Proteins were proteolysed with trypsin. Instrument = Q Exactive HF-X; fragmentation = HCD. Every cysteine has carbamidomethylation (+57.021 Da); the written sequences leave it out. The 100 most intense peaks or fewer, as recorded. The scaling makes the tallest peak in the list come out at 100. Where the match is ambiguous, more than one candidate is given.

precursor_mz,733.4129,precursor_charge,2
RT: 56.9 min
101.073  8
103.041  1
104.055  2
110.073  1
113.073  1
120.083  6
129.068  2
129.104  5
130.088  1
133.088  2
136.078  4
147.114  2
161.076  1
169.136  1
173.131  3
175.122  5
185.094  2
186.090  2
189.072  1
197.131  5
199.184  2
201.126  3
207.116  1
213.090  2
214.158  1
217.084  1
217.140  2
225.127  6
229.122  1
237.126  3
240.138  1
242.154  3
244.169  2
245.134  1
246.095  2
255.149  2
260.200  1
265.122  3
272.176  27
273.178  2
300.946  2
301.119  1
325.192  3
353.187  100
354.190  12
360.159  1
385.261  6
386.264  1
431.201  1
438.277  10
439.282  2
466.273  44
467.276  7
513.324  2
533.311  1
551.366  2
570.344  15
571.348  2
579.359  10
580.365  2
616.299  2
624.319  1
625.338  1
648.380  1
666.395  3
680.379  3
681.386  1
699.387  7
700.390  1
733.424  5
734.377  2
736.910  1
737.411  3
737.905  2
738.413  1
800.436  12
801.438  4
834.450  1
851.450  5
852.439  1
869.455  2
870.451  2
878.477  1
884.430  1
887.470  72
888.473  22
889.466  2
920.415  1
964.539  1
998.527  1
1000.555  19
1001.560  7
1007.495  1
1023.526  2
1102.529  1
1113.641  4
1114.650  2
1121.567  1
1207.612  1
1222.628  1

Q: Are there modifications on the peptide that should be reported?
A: Yes, as follows: cyclisation to pyroglutamate on the N-terminus.

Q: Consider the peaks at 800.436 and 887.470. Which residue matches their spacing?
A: The residue matching the gap of 87.034 is serine (S), residue mass 87.032.

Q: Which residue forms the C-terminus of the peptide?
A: Residue: arginine (R).

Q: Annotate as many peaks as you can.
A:
- 101.073: imm Q
- 173.131: internal IS-CO
- 175.122: y1
- 186.090: internal GQ
- 197.131: a2
- 201.126: internal IS
- 207.116: b2-H2O
- 214.158: internal IQ-CO
- 225.127: b2
- 242.154: internal IQ
- 255.149: y2-NH3
- 272.176: y2
- 273.178: y2 M+1
- 325.192: a3
- 353.187: b3
- 354.190: b3 M+1
- 385.261: y3
- 386.264: y3 M+1
- 438.277: a4
- 439.282: a4 M+1
- 466.273: b4
- 467.276: b4 M+1
- 513.324: y4
- 551.366: a5
- 570.344: y5
- 571.348: y5 M+1
- 579.359: b5
- 580.365: b5 M+1
- 648.380: b6-H2O
- 666.395: b6
- 699.387: y6
- 700.390: y6 M+1
- 800.436: y7
- 801.438: y7 M+1
- 869.455: y8-H2O
- 870.451: y8-H2O M+1
- 878.477: b8-H2O
- 887.470: y8
- 888.473: y8 M+1
- 1000.555: y9
- 1001.560: y9 M+1
- 1113.641: y10
- 1114.650: y10 M+1

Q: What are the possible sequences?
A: [Gln->pyro-Glu]-QIQLISTEGQIPR
Estimated confidence: secure, 99%

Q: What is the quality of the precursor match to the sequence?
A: The error is +12.0 ppm relative to the theoretical m/z of 733.4041.

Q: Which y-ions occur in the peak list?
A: y1, y2, y3, y4, y5, y6, y7, y8, y9 and y10.